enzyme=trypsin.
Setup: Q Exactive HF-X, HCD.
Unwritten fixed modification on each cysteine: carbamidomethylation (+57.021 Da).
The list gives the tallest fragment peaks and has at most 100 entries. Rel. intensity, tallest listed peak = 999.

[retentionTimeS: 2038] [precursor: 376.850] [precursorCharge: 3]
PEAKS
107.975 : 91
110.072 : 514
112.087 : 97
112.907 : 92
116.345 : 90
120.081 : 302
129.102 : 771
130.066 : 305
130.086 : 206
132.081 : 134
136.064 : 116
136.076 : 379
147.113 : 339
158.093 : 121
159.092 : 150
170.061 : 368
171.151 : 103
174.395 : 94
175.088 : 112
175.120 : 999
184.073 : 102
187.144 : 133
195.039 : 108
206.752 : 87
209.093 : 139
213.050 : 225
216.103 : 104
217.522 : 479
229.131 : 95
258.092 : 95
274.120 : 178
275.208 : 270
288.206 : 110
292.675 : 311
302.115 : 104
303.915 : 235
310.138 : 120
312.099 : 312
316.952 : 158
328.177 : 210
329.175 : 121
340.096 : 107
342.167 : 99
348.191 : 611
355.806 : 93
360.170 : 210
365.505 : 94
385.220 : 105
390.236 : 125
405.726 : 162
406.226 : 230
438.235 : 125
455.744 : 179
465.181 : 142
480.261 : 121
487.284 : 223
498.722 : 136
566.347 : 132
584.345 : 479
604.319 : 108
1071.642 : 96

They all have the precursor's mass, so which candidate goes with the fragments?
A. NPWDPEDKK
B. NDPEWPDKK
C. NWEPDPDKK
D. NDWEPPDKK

Option D, NDWEPPDKK. Matched b and y ions per candidate: 3 for A, 4 for B, 4 for C and 6 for D.

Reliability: 99%
Marked peaks:
129.102  y1-H2O
130.086  y1-NH3
147.113  y1
159.092  immonium W
213.050  b2-NH3
275.208  y2
292.675  y5^2+
310.138  internal-PPD
348.191  y6-H2O^2+
390.236  y3
438.235  internal-PPDK
487.284  y4
584.345  y5